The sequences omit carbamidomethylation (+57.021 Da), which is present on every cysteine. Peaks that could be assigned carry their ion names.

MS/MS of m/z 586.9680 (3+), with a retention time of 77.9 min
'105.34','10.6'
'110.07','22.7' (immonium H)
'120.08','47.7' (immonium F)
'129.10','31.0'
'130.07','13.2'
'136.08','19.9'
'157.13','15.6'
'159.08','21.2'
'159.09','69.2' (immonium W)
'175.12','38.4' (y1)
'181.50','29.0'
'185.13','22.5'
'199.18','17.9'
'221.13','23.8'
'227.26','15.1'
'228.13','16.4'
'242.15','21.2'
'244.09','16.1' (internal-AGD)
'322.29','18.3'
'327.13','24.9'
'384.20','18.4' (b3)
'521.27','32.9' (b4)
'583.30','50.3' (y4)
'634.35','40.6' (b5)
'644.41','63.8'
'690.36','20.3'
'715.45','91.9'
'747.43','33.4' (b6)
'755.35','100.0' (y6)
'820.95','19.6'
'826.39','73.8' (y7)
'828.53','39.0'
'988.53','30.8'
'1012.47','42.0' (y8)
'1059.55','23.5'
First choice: VFHHILWAGDFNFR - almost certain
Modifications: none
Elemental formula: C86H115N23O18
Calculated mass: 1757.8790 Da
Matched intensity: 50%
Source protein: Endonuclease/exonuclease/phosphatase family protein (TGME49_293190, A0A125YFF2)
Protein positions: 478-491
Species: Toxoplasma gondii
Neutral mass: 1757.882 Da
Order not shown by the fragments: V1-H3, G9-D10, F11-F13

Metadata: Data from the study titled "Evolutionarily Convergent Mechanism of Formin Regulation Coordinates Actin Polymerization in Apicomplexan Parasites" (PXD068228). Source organism: Toxoplasma gondii ME49. Sample conditions: strain: ME49; extract: in-gel tryptic digest. Enzymatic digestion was performed using trypsin. Tandem mass spectra were obtained on Orbitrap Eclipse.